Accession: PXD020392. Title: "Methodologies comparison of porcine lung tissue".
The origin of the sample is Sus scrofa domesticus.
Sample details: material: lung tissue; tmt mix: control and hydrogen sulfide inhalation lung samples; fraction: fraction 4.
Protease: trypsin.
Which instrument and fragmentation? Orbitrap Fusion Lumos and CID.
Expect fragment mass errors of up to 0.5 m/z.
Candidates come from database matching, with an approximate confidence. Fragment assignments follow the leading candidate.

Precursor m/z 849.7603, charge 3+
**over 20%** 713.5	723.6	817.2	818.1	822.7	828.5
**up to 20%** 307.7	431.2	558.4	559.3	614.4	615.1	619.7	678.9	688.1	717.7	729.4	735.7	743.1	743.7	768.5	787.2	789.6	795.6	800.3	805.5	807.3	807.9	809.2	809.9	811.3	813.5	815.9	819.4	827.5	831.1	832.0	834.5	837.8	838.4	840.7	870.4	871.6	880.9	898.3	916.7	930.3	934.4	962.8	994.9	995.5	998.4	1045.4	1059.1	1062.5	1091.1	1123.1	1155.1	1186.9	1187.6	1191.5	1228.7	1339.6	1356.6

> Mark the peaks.
307.7 [b3 2+], 431.2 [y3], 558.4 [b8 2+], 614.4 [b3], 615.1 [b9 2+], 678.9 [b10 2+], 688.1 [y5], 713.5 [b4], 743.1 [b11 2+], 787.2 [y6], 807.3 [b12 2+], 880.9 [b13 2+], 930.3 [b14 2+], 934.4 [y7], 994.9 [b15 2+], 1045.4 [y8-NH3], 1059.1 [b16 2+], 1062.5 [y8], 1123.1 [b17 2+], 1191.5 [y9], 1228.7 [b9], 1356.6 [b10]

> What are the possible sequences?
[TMT6plex]-RLDVEGSELQEQM[Oxidation]VEQQQR (99%)

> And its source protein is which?
Myosin heavy chain 14 (MYH14, A0A8D1YSS1), residues 1118 to 1136; the same sequence is also encoded elsewhere (other genes: 3).

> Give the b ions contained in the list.
b3, b4, b8, b9, b10, b11, b12, b13, b14, b15, b16 and b17.

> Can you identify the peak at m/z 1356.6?
At m/z 1356.6: b10, corresponding to the first 10 residues (RLDVEGSELQ), charge 1+.